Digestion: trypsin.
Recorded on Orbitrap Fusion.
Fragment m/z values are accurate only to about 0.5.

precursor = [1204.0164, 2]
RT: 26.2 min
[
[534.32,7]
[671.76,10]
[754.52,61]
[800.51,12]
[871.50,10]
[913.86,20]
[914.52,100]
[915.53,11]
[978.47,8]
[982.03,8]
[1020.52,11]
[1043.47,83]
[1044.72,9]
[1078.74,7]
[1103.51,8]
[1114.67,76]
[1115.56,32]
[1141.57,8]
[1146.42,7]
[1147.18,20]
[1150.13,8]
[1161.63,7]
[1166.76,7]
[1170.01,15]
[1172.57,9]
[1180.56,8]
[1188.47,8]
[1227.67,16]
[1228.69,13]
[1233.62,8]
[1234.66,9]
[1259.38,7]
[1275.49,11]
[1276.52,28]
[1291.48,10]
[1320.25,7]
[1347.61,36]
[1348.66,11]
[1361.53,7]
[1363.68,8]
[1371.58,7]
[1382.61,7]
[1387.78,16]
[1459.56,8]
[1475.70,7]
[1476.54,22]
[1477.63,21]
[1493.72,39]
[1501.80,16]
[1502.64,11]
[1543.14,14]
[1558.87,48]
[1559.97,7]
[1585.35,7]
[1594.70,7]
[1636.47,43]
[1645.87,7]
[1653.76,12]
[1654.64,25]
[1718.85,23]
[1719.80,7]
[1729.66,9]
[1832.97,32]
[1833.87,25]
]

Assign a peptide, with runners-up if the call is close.
NSNC[Carbamidomethyl]VNC[Carbamidomethyl]GNC[Carbamidomethyl]IAEC[Carbamidomethyl]PTGALAPK, 0.99

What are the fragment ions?
y8: 754.52
y9: 914.52
y9 13C: 915.53
b9: 1020.52
y10: 1043.47
y20++: 1103.51
y11: 1114.67
y11 13C: 1115.56
y21++: 1147.18
b10: 1180.56
y12: 1227.67
y12 13C: 1228.69
b11-H2O: 1275.49
b11-NH3: 1276.52
b12-NH3: 1347.61
b12-NH3 13C: 1348.66
y13: 1387.78
b13-H2O: 1475.70
b13-NH3: 1476.54
b13-NH3 13C: 1477.63
b13: 1493.72
y14: 1501.80
y14 13C: 1502.64
y15: 1558.87
y15 13C: 1559.97
b14: 1653.76
y16: 1718.85
y16 13C: 1719.80
y17: 1832.97
y17 13C: 1833.87

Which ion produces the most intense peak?
At m/z 914.52 the ion is y9, which denotes the last 9 residues (CPTGALAPK), charge 1+.

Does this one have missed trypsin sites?
There are none.